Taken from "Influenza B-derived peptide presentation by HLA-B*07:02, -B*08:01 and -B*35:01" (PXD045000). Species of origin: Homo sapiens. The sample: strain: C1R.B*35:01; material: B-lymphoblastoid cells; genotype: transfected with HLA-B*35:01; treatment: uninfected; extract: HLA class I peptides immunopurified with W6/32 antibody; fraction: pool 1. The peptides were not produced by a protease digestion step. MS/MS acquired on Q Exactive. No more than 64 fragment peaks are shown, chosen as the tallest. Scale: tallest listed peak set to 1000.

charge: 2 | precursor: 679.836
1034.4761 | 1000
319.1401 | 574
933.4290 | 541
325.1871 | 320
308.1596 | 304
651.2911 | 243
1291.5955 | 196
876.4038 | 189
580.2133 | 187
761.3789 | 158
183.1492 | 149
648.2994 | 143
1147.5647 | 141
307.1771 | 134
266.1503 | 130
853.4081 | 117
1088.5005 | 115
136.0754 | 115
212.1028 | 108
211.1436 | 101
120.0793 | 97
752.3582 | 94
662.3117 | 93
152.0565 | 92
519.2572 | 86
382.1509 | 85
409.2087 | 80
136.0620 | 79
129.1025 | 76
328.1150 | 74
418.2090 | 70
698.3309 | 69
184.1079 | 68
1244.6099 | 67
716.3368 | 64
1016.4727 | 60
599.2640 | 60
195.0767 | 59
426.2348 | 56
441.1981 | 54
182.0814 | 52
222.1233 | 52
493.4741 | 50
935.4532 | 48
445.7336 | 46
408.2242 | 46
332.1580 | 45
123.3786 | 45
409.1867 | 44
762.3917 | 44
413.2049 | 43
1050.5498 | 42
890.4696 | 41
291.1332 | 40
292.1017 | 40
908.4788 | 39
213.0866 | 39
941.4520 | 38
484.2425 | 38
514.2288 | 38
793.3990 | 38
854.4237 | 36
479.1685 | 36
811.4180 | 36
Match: NPITGDLETVHY (0.99)
Molecular formula: C60H91N15O21
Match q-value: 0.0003
Protein: Prolyl 4-hydroxylase subunit alpha-1 (P4HA1, P13674)
Organism: Homo sapiens
Measured neutral mass: 1357.657 Da
Order not fixed by the main ion series: none
Explained peaks:
ion	m/z
y1	182.0814
y2	319.1401
y3	418.2090
y4	519.2572
y5	648.2994
y6	761.3789
y7	876.4038
y8	933.4290
y9	1034.4761
y10	1147.5647
y11	1244.6099
b2	212.1028
b3	325.1871
b4	426.2348
b9	941.4520
y9-H2O	1016.4727
b2-NH3	195.0767
b3-H2O	307.1771
b3-NH3	308.1596
b4-H2O	408.2242
b4-NH3	409.2087
a2	184.1079
internal PI-CO	183.1492
internal PI	211.1436
internal PITGD	484.2425
imm(Y)	136.0754